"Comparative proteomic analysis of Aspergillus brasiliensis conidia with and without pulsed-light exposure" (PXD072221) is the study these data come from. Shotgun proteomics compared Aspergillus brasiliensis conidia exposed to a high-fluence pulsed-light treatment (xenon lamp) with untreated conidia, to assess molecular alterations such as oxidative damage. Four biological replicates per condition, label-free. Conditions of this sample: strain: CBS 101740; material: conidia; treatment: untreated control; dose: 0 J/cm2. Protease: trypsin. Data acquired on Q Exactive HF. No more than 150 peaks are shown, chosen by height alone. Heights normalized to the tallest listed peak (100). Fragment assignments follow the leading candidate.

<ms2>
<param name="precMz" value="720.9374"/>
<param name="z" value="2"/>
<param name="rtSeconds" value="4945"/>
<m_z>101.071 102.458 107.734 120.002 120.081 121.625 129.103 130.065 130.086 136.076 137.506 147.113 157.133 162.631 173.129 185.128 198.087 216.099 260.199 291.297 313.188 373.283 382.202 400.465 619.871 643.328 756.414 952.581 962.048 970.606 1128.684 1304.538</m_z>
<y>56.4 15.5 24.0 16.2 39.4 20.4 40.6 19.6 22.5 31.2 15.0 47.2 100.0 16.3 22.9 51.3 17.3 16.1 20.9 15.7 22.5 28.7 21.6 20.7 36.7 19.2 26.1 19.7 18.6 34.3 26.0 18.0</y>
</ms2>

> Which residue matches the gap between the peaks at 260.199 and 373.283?
Measured gap 113.084 versus residue mass 113.084: a match to leucine or isoleucine (L/I).

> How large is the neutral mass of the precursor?
Multiplying (m/z − 1.00728) by 2 gives a neutral mass of 1439.860 Da.

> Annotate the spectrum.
[(101.071, "Imm-Q"), (129.103, "y1-H2O"), (130.086, "y1-NH3"), (147.113, "y1"), (157.133, "a2"), (185.128, "b2"), (198.087, "internal QS-H2O"), (216.099, "internal QS"), (260.199, "y2"), (313.188, "b3"), (373.283, "y3"), (382.202, "b4-H2O"), (619.871, "y11-H2O++"), (970.606, "y8"), (1128.684, "y10")]

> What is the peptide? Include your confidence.
AIQSAEELLLLIK
ID confidence: confident, 99%

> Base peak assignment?
You are looking at a2 at m/z 157.133, which corresponds to the first 2 residues (AI), charge 1+, minus CO.

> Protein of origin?
Cytoskeleton organization protein (ASPBRDRAFT_55940, A0A1L9UI29), residues 205 to 217.